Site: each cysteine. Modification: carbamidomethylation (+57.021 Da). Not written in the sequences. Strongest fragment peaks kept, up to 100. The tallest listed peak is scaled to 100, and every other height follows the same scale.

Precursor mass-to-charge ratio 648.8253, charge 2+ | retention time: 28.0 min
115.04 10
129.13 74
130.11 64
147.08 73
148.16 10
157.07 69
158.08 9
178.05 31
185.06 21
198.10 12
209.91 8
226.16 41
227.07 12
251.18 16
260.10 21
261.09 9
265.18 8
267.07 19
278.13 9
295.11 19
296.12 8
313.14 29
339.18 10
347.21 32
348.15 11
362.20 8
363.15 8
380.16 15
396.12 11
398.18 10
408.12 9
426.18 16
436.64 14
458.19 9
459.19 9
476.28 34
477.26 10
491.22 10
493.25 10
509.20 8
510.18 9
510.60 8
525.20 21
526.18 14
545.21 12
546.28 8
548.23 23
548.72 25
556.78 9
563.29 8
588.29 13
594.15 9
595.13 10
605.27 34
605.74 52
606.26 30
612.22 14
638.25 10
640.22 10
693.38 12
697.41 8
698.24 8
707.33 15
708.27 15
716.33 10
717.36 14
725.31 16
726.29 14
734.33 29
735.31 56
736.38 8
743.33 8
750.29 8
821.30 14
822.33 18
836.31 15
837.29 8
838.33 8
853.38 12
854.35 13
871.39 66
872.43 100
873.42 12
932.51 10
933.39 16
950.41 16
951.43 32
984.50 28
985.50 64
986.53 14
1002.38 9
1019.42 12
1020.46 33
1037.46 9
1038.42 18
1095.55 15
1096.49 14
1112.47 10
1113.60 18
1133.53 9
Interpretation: SPQLHEEESLK (prob. 99%)
Mods: none
Molecular formula: C55H89N15O21
Calculated mass: 1295.6357 Da
Error: +0.2 ppm
Matched intensity: 41%
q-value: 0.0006
Labelled peaks:
ion	m/z
y1-H2O	129.13
y1	147.08
a2	157.07
b2	185.06
y2	260.10
b3-H2O	295.11
b3	313.14
y3	347.21
a4	398.18
b4-H2O	408.12
b4	426.18
y4-H2O	458.19
y4	476.28
y4 M+1	477.26
y9++	556.78
b5	563.29
y5-NH3	588.29
y5	605.27
y10++	605.74
y6-H2O	716.33
y6	734.33
b7	821.30
y7-H2O	853.38
y7-NH3	854.35
y7	871.39
b8-NH3	933.39
b8	950.41
y8	984.50
b9-H2O	1019.42
b9	1037.46
y9-NH3	1095.55
y9	1112.47
b10-NH3	1133.53

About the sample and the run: The digesting enzyme was trypsin. Fragmentation method: HCD. MS2 resolution: low (0.5 m/z tolerance).